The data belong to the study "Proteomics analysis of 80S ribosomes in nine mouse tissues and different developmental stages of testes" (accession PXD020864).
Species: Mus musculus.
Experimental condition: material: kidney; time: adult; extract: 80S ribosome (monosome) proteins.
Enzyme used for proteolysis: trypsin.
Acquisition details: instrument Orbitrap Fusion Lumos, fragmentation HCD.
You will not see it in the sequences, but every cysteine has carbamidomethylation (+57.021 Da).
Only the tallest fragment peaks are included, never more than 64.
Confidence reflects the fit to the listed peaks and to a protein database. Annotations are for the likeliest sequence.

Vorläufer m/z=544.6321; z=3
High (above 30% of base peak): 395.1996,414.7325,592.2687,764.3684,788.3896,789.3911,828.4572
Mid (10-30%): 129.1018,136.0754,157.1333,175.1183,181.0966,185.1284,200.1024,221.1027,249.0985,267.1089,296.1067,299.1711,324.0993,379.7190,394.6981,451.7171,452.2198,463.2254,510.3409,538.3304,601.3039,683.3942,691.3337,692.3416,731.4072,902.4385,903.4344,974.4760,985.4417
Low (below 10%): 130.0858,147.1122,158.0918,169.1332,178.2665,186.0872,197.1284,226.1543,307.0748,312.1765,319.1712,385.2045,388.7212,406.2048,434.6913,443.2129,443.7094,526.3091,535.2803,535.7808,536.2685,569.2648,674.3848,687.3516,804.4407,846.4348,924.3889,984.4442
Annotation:
- y1 +K, 147.1122
- y6, 674.3848
- y7 +G, 731.4072
- y8 +P, 828.4572
- y8++, 414.7325
- y13++, 683.3942
- b2 +EH, 267.1089
- b7, 804.4407
- y1-H2O, 129.1018
- y1-NH3, 130.0858
- b2-H2O, 249.0985
- b6-H2O, 687.3516
- PGSQAQ internal, 569.2648
Suggested sequence: EHPKVNVPGSQAQLK, probability 0.90
Modifications: none | Monoisotopic mass: 1630.8791 Da | Mass error: -2.8 ppm | Explained intensity: 23% | Protein match: Nucleobindin-1 (Nucb1, Q02819) | Protein positions: 214-228 | Species: Mus musculus
Looks chimeric with: IANPVEGSSGR (2+), giving y1 175.1183, b2 185.1284, b3 299.1711, y3 319.1712, y4 406.2048, y5 463.2254, y6 592.2687, y7 691.3337, y8 788.3896, y9 902.4385